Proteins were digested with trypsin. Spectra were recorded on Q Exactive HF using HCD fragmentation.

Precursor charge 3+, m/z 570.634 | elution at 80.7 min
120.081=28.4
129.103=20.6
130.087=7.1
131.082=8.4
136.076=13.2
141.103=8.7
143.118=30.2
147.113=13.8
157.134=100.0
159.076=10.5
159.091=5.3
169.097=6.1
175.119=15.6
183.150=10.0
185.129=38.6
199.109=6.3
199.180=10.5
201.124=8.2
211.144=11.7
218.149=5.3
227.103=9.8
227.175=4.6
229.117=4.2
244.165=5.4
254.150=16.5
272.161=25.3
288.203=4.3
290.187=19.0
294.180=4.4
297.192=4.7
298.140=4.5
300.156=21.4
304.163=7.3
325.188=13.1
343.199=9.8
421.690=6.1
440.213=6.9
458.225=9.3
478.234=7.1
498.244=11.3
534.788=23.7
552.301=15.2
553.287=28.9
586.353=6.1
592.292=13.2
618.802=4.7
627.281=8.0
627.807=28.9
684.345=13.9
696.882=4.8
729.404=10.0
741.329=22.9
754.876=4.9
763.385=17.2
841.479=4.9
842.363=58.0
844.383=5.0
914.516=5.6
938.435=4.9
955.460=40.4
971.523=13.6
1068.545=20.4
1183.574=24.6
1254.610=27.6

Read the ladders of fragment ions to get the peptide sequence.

The neutral mass of the precursor (m/z 570.634, 3+) is 1708.880 Da.

We read the y series from the C-terminus, starting from water plus a proton (19.018):
y1 175.119: +156.101 = R
y2 304.163: +129.044 = E
y3 498.244: +194.081 = H(+57.02)
y4 627.281: +129.037 = E
y5 741.329: +114.048 = N
y7 955.460: +214.131 = a gap that could be L/I + T
y8 1068.545: +113.085 = L/I
y9 1183.574: +115.029 = D
y10 1254.610: +71.036 = A
From the end of the y ladder to the whole peptide (MH+): 455.28 = residues left unassigned

b series (read from the N-terminus; start 1.007, a proton):
b2 185.129: +184.122 = a gap that could be A + L/I
b3 272.161: +87.032 = S
b4 343.199: +71.038 = A

From b 343.199, y 1254.610 and the neutral mass: 113.09 = L/I

Reading, N- to C-terminus: [184.122 Da]SALADL[214.131 Da]NEH[+57.0215]ER (unresolved stretches are given as masses). Read L as L or I.

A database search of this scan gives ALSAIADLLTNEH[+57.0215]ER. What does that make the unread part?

184.122 = AL (calculated 184.121)
214.131 = LT (calculated 214.132)
The whole peptide comes to 1708.874 Da, against 1708.880 measured.

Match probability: 0.85
Annotated peaks: SA-CO internal 131.082; a(2) 157.134; SA internal 159.076; y(1) 175.119; b(2) 185.129; LL-CO internal 199.180; LS internal 201.124; LL internal 227.175; DL internal 229.117; a(3) 244.165; b(3)-H2O 254.150; b(3) 272.161; IAD internal 300.156; y(2) 304.163; b(4)-H2O 325.188; b(4) 343.199; y(6)^2 421.690; LTNE internal 458.225; y(7)^2 478.234; y(3) 498.244; y(9)^2 592.292; y(10)-H2O^2 618.802; y(4) 627.281; y(10)^2 627.807; y(11)^2 684.345; y(5) 741.329; y(13)-NH3^2 754.876; y(13)^2 763.385; y(7)-NH3 938.435; y(7) 955.460; y(8) 1068.545; y(9) 1183.574; y(10) 1254.610